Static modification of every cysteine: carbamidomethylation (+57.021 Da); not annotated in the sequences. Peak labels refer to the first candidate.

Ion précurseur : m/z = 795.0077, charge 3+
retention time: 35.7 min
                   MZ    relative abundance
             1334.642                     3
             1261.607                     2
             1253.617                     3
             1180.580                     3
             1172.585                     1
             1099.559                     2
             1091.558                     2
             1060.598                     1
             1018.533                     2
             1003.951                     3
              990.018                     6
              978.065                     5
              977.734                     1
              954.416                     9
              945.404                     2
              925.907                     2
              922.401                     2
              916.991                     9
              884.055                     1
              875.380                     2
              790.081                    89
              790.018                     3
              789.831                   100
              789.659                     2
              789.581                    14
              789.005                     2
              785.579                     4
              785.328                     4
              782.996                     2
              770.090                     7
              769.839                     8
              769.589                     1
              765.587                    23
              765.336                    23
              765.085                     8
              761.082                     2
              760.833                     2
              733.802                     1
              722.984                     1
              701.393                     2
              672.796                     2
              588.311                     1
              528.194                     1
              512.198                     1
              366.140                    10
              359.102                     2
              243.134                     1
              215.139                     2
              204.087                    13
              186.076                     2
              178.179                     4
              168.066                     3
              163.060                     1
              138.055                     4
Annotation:
m/z 875.38: y_16++
m/z 925.91: y_17++ +T
m/z 954.42: y_18++ +G
m/z 1003.95: y_19++ +V
m/z 945.40: y_18-H2O++
m/z 359.10: b_3-H2O+
m/z 789.01: parent-H2O+++
Potential peptides: {"ESCVGTSVQTSSVGTSCHPDCK": "60%", "something else": "40%"}
Precursor neutral mass: 2382.001 Da

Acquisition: The sample: organism: Mus musculus; material: brain; treatment: hexosaminidase. Digest: trypsin. Precursors were fragmented using HCD; instrument: Orbitrap Fusion Lumos.